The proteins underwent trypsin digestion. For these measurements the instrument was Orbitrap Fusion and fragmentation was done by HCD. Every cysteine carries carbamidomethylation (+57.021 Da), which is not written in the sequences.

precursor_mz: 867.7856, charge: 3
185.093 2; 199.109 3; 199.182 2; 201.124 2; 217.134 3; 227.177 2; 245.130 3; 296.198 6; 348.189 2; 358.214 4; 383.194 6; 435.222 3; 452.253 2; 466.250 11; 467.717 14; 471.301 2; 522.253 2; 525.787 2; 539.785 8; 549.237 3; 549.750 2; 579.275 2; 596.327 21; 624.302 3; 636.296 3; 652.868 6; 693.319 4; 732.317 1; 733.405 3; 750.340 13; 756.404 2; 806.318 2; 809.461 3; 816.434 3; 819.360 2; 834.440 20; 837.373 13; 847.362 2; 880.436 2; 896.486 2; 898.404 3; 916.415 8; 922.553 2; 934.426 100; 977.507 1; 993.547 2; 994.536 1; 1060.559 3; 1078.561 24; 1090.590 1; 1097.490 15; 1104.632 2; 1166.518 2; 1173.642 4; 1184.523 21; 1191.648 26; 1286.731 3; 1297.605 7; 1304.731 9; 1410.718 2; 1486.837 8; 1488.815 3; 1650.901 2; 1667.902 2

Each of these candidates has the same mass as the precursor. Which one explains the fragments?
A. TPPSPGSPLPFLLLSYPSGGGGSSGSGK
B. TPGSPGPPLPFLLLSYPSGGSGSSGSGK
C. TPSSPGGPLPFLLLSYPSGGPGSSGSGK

Option A. Count of matched b and y ions: 21 for A, 5 for B and 5 for C.

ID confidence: firm, 98%
Peaks accounted for:
m/z 185.093: internal PS
m/z 199.109: b2
m/z 199.182: internal LL-CO
m/z 201.124: internal LS
m/z 217.134: internal PF-CO
m/z 227.177: internal LL
m/z 245.130: internal PF
m/z 348.189: y4
m/z 358.214: internal LPF
m/z 383.194: b4
m/z 435.222: y5
m/z 452.253: internal PGSPL
m/z 467.717: y12++
m/z 471.301: internal LPFL
m/z 522.253: y6
m/z 579.275: y7
m/z 624.302: b7
m/z 636.296: y8
m/z 693.319: y9
m/z 750.340: y10
m/z 816.434: b9-H2O
m/z 819.360: y11-H2O
m/z 834.440: b9
m/z 837.373: y11
m/z 916.415: y12-H2O
m/z 934.426: y12
m/z 1060.559: b11-H2O
m/z 1078.561: b11
m/z 1097.490: y13
m/z 1166.518: y14-H2O
m/z 1173.642: b12-H2O
m/z 1184.523: y14
m/z 1191.648: b12
m/z 1297.605: y15
m/z 1304.731: b13
m/z 1486.837: b15-H2O
m/z 1667.902: b16